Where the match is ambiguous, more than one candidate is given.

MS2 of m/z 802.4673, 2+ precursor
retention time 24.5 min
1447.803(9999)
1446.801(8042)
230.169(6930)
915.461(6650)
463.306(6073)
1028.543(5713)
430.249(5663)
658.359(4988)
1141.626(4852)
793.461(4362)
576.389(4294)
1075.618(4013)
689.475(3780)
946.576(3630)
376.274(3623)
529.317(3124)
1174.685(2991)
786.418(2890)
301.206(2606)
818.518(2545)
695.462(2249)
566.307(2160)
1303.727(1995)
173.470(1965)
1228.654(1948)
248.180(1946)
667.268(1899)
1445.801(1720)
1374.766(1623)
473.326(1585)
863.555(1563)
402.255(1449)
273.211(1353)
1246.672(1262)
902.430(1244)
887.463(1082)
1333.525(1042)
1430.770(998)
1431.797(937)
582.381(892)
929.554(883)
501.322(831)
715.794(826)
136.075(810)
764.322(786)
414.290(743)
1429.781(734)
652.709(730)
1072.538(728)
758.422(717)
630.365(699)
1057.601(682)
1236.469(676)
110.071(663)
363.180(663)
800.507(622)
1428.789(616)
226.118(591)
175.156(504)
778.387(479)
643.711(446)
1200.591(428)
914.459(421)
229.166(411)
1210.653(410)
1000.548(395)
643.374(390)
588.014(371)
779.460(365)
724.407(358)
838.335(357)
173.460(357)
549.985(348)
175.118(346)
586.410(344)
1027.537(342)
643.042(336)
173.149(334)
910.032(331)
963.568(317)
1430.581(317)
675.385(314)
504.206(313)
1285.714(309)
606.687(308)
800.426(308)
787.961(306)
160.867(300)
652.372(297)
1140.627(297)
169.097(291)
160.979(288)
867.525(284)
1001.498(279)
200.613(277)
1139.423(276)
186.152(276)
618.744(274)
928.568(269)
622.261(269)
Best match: [TMT6plex]-AEVEQELLSK[TMT6plex]
ID confidence: 99%
Chemical formula: C65[13C]8H124N14[15N]2O23
Share of listed intensity explained: 60%
Backbone bonds with an ion: 9 of 9
Protein match: AMP-activated protein kinase glycogen-binding domain-containing protein (CTHT_0046280, G0S9L1)
Observed mass: 1602.920 Da
Order not fixed by the main ion series: none
Assignments: 230.169 = tag ion; 915.461 = b6; 463.306 = y2; 1028.543 = b7; 430.249 = b2; 658.359 = b4; 1141.626 = b8; 793.461 = prec-H2O++; 576.389 = y3; 1075.618 = y7; 689.475 = y4; 946.576 = y6; 376.274 = y1; 529.317 = b3; 1174.685 = y8; 786.418 = b5; 301.206 = b1; 818.518 = y5; 1303.727 = y9; 1228.654 = b9; 402.255 = a2; 273.211 = a1; 887.463 = a6; 929.554 = y6-NH3; 501.322 = a3; 758.422 = a5; 630.365 = a4; 1057.601 = y7-H2O; 800.507 = y5-H2O; 1210.653 = b9-H2O; 1000.548 = a7; 1285.714 = y9-H2O; 652.372 = y9++; 928.568 = y6-H2O

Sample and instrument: Organism(s): Thermochaetoides thermophila. Sample conditions: strain: CGMCC 3.17990; material: mycelium; medium: CCM medium; time: 3 days growth; temperature: 30, 50 and 55 °C mixed in one TMT set; fraction: 8. Protease: trypsin. Spectra were acquired by HCD fragmentation; the instrument was Q Exactive Plus.